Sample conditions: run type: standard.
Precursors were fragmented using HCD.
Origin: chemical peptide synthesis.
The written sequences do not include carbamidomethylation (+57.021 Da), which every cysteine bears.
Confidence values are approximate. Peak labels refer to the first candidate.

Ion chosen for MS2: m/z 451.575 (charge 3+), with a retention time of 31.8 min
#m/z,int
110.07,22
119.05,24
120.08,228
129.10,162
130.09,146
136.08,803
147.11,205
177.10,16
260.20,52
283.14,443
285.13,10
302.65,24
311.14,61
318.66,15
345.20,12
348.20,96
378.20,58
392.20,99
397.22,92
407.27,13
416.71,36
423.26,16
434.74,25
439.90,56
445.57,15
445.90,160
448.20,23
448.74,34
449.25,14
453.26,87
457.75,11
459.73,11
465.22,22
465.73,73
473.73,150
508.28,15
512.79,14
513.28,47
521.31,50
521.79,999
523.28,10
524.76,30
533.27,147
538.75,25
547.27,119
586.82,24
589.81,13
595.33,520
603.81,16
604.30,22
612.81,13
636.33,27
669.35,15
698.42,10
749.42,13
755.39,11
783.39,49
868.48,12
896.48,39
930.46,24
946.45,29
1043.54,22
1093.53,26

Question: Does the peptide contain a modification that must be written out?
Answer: No, none to report.

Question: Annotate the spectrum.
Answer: 147.11 y1, 260.20 y2, 407.27 y3, 521.31 y4, 749.42 y6, 453.26 y7^2+, 521.79 y8^2+, 348.20 y8^3+, 595.33 y9^2+, 397.22 y9^3+, 311.14 b2, 448.20 b3, 604.30 b4, 302.65 b4^2+, 416.71 b6^2+, 946.45 b7, 473.73 b7^2+, 1093.53 b8, 547.27 b8^2+, 603.81 b9^2+, 129.10 y1-H2O, 130.09 y1-NH3, 512.79 y8-H2O^2+, 513.28 y8-NH3^2+, 586.82 y9-NH3^2+, 465.22 b7-NH3^2+, 538.75 b8-NH3^2+, 283.14 a2, 445.57 parent-H2O^3+, 445.90 parent-NH3^3+, 285.13 int(FH), 110.07 H immonium, 120.08 F immonium, 136.08 Y immonium

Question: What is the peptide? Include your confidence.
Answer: YFHRIDNFLK (very strong)